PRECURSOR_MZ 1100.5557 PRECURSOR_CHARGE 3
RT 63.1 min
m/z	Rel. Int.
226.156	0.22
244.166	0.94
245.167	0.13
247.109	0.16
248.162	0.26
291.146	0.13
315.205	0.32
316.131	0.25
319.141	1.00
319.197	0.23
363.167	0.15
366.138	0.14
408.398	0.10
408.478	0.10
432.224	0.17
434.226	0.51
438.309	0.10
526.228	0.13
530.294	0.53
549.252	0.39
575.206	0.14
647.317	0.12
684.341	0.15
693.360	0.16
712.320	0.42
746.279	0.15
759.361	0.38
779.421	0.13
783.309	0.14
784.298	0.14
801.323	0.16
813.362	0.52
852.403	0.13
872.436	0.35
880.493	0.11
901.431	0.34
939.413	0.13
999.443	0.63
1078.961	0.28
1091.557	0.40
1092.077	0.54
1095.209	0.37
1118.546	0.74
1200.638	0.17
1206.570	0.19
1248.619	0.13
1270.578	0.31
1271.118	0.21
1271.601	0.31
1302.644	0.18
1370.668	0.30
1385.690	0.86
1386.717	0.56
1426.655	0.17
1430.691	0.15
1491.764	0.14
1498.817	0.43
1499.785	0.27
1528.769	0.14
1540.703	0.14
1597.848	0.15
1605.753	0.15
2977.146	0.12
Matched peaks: 244.166 = y2 +PK; 315.205 = y3 +A; 530.294 = y5 +SQ; 759.361 = y7 +ND; 872.436 = y8 +L; 1385.690 = y13; 693.360 = y13++; 1597.848 = y15 +VL; 1091.557 = y21++; 1206.570 = y23++ +DD; 1370.668 = y26++ +SLK; 319.141 = b3 +NGF; 432.224 = b4 +I; 647.317 = b6 +QS; 1118.546 = b10; 1302.644 = b12 +PS; 1430.691 = b13 +Q; 901.431 = b17++; 1528.769 = b29++; 226.156 = y2-H2O; 684.341 = y13-H2O++; 291.146 = a3
Top hit: NGFIQSLKDDPSQSANVLGEAQKLNDSQAPK, probability 0.99
Mods: none; Elemental formula: C140H227N41O51; Precursor mass error: +0.7 ppm; Share of listed intensity explained: 45%; Bond coverage: 16 of 30; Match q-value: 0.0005; Taxon: Staphylococcus aureus; Order taken from the database: N1-F3, L7-K8, P11-S12, S14-N16, G19-K23, N25-D26, S27-Q28, P30-K31

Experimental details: Origin (species): Plasmodium falciparum 3D7. The proteins underwent trypsin digestion. Instrument: Q Exactive HF-X, HCD.